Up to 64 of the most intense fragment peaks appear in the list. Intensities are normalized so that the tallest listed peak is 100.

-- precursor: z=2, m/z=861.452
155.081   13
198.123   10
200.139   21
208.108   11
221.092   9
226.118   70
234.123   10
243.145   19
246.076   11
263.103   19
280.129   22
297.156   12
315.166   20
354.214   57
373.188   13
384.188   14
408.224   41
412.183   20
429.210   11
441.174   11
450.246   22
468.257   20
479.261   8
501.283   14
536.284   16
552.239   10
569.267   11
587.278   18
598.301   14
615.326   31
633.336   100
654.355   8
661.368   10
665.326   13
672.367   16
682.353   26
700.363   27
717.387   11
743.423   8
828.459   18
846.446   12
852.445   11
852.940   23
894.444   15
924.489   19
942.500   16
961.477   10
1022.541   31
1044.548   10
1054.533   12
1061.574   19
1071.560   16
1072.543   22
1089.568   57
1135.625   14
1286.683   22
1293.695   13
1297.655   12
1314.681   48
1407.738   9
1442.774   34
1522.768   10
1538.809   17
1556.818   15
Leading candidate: KDANGTIKNFPGAKNF
Probability correct: 99%
Mods: none | Elemental formula: C77H120N22O23 | Theoretical neutral mass: 1720.8897 Da | Matched intensity: 79% | Protein match: Glutamate dehydrogenase (gdh-1, Q23621) | Residues: 330-345 | Species: Caenorhabditis elegans | Order not fixed by the main ion series: K1-A3, G5-T6
Assignments:
155.081   13 [PG internal]
198.123   10 [n/a]
200.139   21 [AK internal]
208.108   11 [n/a]
221.092   9 [n/a]
226.118   70 [b2-H2O]
234.123   10 [n/a]
243.145   19 [KN internal]
246.076   11 [n/a]
263.103   19 [y2-NH3]
280.129   22 [y2]
297.156   12 [b3-H2O]
315.166   20 [b3]
354.214   57 [PGAK internal]
373.188   13 [FPGA internal]
384.188   14 [n/a]
408.224   41 [y3]
412.183   20 [b4-NH3]
429.210   11 [b4]
441.174   11 [n/a]
450.246   22 [n/a]
468.257   20 [PGAKN internal]
479.261   8 [y4]
501.283   14 [n/a]
536.284   16 [y5]
552.239   10 [n/a]
569.267   11 [b6-H2O]
587.278   18 [b6]
598.301   14 [n/a]
615.326   31 [n/a]
633.336   100 [y6]
654.355   8 [n/a]
661.368   10 [n/a]
665.326   13 [n/a]
672.367   16 [a7]
682.353   26 [b7-H2O]
700.363   27 [b7]
717.387   11 [n/a]
743.423   8 [n/a]
828.459   18 [b8]
846.446   12 [n/a]
852.445   11 [precursor-H2O²⁺]
852.940   23 [precursor-NH3²⁺]
894.444   15 [y8]
924.489   19 [b9-H2O]
942.500   16 [b9]
961.477   10 [n/a]
1022.541   31 [y9]
1044.548   10 [n/a]
1054.533   12 [n/a]
1061.574   19 [a10]
1071.560   16 [b10-H2O]
1072.543   22 [b10-NH3]
1089.568   57 [b10]
1135.625   14 [y10]
1286.683   22 [a13]
1293.695   13 [y12]
1297.655   12 [b13-NH3]
1314.681   48 [b13]
1407.738   9 [y13]
1442.774   34 [b14]
1522.768   10 [n/a]
1538.809   17 [b15-H2O]
1556.818   15 [b15]

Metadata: Origin (species): Caenorhabditis elegans. The study asks whether the disordered C-terminal domain of the synaptonemal complex protein SYP-4 carries phosphorylation sites that regulate meiotic crossovers in C. elegans. HA-tagged SYP-4 was immunoprecipitated from meiotic nuclei of synchronised young adults (three biological replicates; two trypsin-digested, one chymotrypsin-digested) and analysed for phosphosites. There are no treatment or genotype comparisons. Sample details: strain: syp-4::ha(ie29); gfp::cosa-1(meIs8); genotype: HA-tagged SYP-4, GFP-tagged COSA-1; material: meiotic nuclei from germline; time: young adult (48 hours after L1); medium: peptone-enriched nematode growth medium with E. coli OP50; treatment: bait: anti-HA antibody (SYP-4::HA); extract: anti-HA immunoprecipitation, in-gel digestion. Protease: chymotrypsin.